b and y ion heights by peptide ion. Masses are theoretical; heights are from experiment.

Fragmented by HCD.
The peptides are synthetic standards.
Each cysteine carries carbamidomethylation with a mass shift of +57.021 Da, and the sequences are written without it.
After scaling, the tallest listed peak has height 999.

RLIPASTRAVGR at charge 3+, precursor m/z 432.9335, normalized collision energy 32
175.119	574	y1+
232.140	148	y2+
240.668	55	b4++
270.192	111	b2+
279.677	55	y5++
330.201	92	y6++
331.209	166	y3+
373.717	37	y7++
383.277	925	b3+
402.246	629	y4+
409.236	74	y8++
448.277	204	b8++
457.762	999	y9++
483.796	111	b9++
514.304	444	y10++
533.330	92	b10++
551.366	333	b5+
561.841	240	b11++
570.846	906	y11++
638.398	185	b6+
739.446	55	b7+
914.517	111	y9+

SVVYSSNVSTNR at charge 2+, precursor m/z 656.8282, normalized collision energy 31
175.119	50	y1+
187.108	819	b2+
286.176	440	b3+
289.162	30	y2+
390.210	70	y3+
449.239	40	b4+
477.242	340	y4+
514.244	50	y9++
536.271	10	b5+
563.778	30	y10++
576.310	130	y5+
690.353	160	y6+
777.385	380	y7+
836.415	20	b8+
864.417	989	y8+
1027.480	999	y9+
1126.549	380	y10+

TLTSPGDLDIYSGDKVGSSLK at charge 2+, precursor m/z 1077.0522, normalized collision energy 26
147.113	31	y1+
215.139	219	b2+
260.197	31	y2+
316.187	73	b3+
347.229	31	y3+
403.219	73	b4+
434.261	21	y4+
491.282	156	y5+
500.271	21	b5+
590.351	52	y6+
672.320	73	b7+
718.446	125	y7+
741.396	42	y14++
785.404	31	b8+
798.909	10	y15++
827.420	31	y16++
833.473	21	y8+
875.947	999	y17++
890.494	83	y9+
900.431	73	b9+
919.463	343	y18++
969.986	385	y19++
977.526	187	y10+
1004.000	21	b20++
1013.515	94	b10+
1026.528	31	y20++
1140.589	281	y11+
1176.578	10	b11+
1253.674	166	y12+
1368.701	156	y13+
1435.659	21	b14+
1481.785	114	y14+
1596.812	21	y15+
1653.833	42	y16+
1662.822	42	b16+
1750.886	239	y17+
1837.918	31	y18+
1938.965	21	y19+

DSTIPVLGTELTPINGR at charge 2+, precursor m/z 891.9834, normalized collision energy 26
175.119	20	y1+
304.114	260	b3+
346.183	40	y3+
417.198	130	b4+
556.320	250	y5+
613.319	50	b6+
657.368	130	y6+
683.888	859	y13++
726.403	40	b7+
740.430	80	y14++
770.452	90	y7+
884.472	20	b9+
899.495	70	y8+
1000.542	110	y9+
1013.515	20	b10+
1057.564	380	y10+
1170.648	180	y11+
1269.716	20	y12+
1366.769	999	y13+

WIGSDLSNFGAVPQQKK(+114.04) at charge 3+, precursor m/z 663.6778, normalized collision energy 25
261.156	30	y1+
300.171	90	b2+
357.192	10	b3+
371.714	500	y5++
389.251	40	y2+
421.248	50	y6++
444.224	20	b4+
517.309	40	y3+
558.812	10	y9++
559.251	20	b5+
645.368	20	y4+
659.349	20	y11++
672.335	30	b6+
715.891	10	y12++
742.421	999	y5+
773.405	10	y13++
816.921	20	y14++
841.489	60	y6+
845.431	260	y15++
873.410	50	b8+
901.973	30	y16++
912.526	20	y7+
969.548	70	y8+
1077.500	50	b10+
1116.616	20	y9+
1148.537	110	b11+
1247.605	20	b12+